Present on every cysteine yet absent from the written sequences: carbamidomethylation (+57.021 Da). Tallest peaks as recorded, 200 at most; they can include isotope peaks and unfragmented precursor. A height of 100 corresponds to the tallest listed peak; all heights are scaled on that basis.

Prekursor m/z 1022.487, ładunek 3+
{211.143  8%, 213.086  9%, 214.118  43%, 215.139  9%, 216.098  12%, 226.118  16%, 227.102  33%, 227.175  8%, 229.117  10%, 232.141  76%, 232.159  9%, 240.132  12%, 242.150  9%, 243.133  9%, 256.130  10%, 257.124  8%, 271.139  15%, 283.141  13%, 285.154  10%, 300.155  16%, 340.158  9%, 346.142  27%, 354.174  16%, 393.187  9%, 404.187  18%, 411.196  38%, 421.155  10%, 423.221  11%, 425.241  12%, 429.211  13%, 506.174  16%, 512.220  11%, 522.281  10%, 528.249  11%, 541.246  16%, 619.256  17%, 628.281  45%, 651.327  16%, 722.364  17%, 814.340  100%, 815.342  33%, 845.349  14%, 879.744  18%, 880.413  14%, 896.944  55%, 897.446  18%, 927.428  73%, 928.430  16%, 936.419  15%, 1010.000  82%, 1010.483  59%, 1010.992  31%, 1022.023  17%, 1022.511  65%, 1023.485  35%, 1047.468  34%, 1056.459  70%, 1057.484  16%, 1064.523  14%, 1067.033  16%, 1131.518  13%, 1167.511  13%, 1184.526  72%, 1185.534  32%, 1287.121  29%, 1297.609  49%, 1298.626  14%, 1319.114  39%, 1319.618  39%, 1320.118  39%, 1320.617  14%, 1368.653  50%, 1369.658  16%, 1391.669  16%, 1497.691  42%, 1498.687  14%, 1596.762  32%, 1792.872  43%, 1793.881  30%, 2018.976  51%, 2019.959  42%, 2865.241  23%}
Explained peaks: 814.340: y8, 1010.000: y19 2+, 232.141: y2, 927.428: y9, 1184.526: y11, 1056.459: y10, 896.944: y17 2+, 2018.976: y19, 1368.653: y13, 1297.609: y12, 628.281: y6, 1792.872: y17, 214.118: b3, 1497.691: y14, 1320.118: y24 2+ M+2, 1319.618: y24 2+ M+1, 1319.114: y24 2+, 411.196: b6-H2O, 1047.468: b11, 815.342: y8 M+1, 227.102: int PE, 1185.534: y11 M+1, 1596.762: y15, 1793.881: y17 M+1, 1287.121: y24-CH4SO 2+, 346.142: int PTM(+15.99), 404.187: y4, 897.446: y17 2+ M+1, 619.256: int PTM(+15.99)CL, 300.155: int VEA, 928.430: y9 M+1, 506.174: int PTM(+15.99)C, 541.246: y5, 1369.658: y13 M+1, 271.139: int AAAG, 1320.617: y24 2+ M+3, 1498.687: y14 M+1, 1167.511: y11-NH3, 429.211: b6, 216.098: int AGS, 425.241: int EPVV, 423.221: int PEPV, 285.154: b4, 229.117: int VE, 421.155: int M(+15.99)CL, 215.139: int EL-CO, 243.133: int EL, 242.150: int LQ, 211.143: int LP
Rank 1: AAAAGSPTM(+15.99)CLPEPVVEALQELGESHGDGR
Confidence: 99%
Molecular formula: C127H205N37O47S2
Backbone bonds with an ion: 17 of 29
Neutral mass: 3064.439 Da
Stretches of unproven order: G5-S6, P7-L11, P12-E13, P14-V15, G23-E24, G27-D28, G29-R30

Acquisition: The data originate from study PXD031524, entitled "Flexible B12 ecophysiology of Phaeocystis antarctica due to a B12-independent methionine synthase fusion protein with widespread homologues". Sample from Phaeocystis antarctica. Enzyme used for proteolysis: trypsin. Mass spectrometer: Q Exactive.